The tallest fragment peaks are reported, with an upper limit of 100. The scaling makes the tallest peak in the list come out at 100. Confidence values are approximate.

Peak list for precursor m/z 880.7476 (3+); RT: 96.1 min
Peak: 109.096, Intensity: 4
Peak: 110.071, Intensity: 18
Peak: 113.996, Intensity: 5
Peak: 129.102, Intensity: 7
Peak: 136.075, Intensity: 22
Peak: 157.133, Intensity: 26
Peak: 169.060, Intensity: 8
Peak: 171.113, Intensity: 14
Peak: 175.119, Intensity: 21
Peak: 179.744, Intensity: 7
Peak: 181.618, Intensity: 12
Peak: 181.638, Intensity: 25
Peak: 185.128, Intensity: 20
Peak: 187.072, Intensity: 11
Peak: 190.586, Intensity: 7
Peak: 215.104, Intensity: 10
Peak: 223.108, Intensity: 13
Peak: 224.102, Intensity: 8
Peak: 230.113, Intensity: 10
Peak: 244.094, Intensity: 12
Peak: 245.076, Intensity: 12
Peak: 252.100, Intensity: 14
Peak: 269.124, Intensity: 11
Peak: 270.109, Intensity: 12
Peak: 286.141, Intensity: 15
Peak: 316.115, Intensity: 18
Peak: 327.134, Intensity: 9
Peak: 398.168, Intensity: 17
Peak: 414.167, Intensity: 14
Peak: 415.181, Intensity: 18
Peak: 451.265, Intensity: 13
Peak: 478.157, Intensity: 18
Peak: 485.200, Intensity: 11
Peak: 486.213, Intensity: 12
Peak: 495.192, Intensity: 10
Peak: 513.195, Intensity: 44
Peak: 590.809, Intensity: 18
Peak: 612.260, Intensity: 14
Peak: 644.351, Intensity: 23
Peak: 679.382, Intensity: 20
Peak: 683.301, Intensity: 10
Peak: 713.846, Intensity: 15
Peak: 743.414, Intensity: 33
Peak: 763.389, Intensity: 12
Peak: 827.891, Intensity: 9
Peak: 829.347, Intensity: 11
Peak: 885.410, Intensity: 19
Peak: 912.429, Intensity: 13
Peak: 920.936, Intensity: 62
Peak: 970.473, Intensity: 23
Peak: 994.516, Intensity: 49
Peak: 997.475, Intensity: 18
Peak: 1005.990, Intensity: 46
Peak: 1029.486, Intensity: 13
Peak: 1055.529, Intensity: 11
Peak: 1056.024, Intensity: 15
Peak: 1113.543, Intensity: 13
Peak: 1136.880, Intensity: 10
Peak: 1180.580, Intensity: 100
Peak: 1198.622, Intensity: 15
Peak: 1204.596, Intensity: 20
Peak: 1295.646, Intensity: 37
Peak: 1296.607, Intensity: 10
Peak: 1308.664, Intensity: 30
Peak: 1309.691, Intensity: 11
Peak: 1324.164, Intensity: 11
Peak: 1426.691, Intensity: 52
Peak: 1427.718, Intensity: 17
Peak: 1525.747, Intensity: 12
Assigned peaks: y1 +R (175.12), y6 (644.35), y7 +V (743.41), y9 +NH (994.52), y11(2+) +SV (590.81), y12 +D (1295.65), y13 +M (1426.69), y13(2+) (713.85), y14 +V (1525.75), y14(2+) (763.39), y15(2+) +E (827.89), y16(2+) +D (885.41), y17(2+) +A (920.94), y18(2+) +V (970.47), y19(2+) +A (1005.99), y20(2+) +V (1055.53), b2 +EG (187.07), y17-17(2+) (912.43), y19-17(2+) (997.48), b2-18 (169.06), b3-18 (270.11), b4-18 (398.17), b5-18 (513.20), b6-18 (612.26), b7-18 (683.30), int VA (171.11), int DV (215.10), int TQ (230.11), int QD (244.09), int DE (245.08), int DVA (286.14), int ADE (316.12), int VADE (415.18), immonium H (110.07), y20(2+)+i (1056.02)
Candidates:
1. EGTQDVAVADEVMDSVNHVNNAVAR, 99%
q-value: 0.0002
Observed mass: 2639.221 Da
Residues whose order the peaks leave open: E1-G2, T3-D5, S15-V16, N17-H18, N20-A24

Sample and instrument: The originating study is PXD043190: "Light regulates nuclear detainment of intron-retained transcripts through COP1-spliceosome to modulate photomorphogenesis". Sample origin: Arabidopsis thaliana. Immunoprecipitation of tagged DCS proteins, on-bead Lys-C/trypsin digestion, StageTip cleanup; Easy-nLC 1200 with a 35 cm C18 column, 75 min gradient; Orbitrap Eclipse DDA with HCD fragmentation and ion-trap MS2. Experimental condition: genotype: DCS3 overexpression (HA tag); treatment: immunoprecipitation bait DCS3 (HA tag). Protease for the digest: trypsin. MS/MS fragmentation: HCD.